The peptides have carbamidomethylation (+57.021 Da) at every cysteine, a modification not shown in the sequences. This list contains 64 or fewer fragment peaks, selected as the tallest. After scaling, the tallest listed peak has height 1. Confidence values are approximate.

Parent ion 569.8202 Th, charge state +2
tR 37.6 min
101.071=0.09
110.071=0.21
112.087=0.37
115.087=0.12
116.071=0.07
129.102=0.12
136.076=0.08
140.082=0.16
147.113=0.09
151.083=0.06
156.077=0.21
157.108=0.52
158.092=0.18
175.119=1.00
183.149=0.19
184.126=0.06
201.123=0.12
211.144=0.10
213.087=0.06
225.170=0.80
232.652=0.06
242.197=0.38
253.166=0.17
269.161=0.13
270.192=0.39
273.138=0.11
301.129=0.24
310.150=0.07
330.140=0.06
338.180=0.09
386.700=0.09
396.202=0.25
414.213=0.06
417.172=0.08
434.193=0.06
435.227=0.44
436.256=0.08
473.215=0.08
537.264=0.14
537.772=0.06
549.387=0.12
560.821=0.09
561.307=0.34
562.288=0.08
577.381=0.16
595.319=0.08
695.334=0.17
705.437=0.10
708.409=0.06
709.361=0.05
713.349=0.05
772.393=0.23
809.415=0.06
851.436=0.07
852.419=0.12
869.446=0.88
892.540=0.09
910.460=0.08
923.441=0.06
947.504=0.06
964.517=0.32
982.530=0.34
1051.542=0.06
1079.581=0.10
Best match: RLPPIQSGDR - confident, 99%
Formula: C48H83N17O15; Calculated mass: 1137.6255 Da; Precursor error: +0.3 ppm; Bonds covered: 6 of 9; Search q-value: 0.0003; Protein: Small ribosomal subunit protein bS18c (rps18, P56807); Organism: Arabidopsis thaliana; Neutral mass: 1137.626 Da
Labelled peaks: 101.071 imm. Q, 112.087 imm. R-NH3, 157.108 y_1-H2O, 158.092 y_1-NH3, 175.119 y_1, 183.149 internal LP-CO, 211.144 internal LP, 242.197 a_2, 253.166 b_2-NH3, 270.192 b_2, 330.140 y_3-NH3, 386.700 y_7(2+), 417.172 y_4-NH3, 435.227 y_8(2+), 436.256 internal PPIQ, 549.387 a_5, 561.307 parent-NH3(2+), 577.381 b_5, 705.437 b_6, 772.393 y_7, 851.436 y_8-H2O, 852.419 y_8-NH3, 869.446 y_8, 964.517 b_9, 982.530 y_9

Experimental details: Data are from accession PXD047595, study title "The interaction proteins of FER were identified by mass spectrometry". Sample species: Arabidopsis thaliana. Experimental condition: genotype: FER-GFP transgenic; treatment: FER-GFP pull-down. The proteins underwent trypsin digestion. Data were collected with HCD fragmentation on Q Exactive Plus.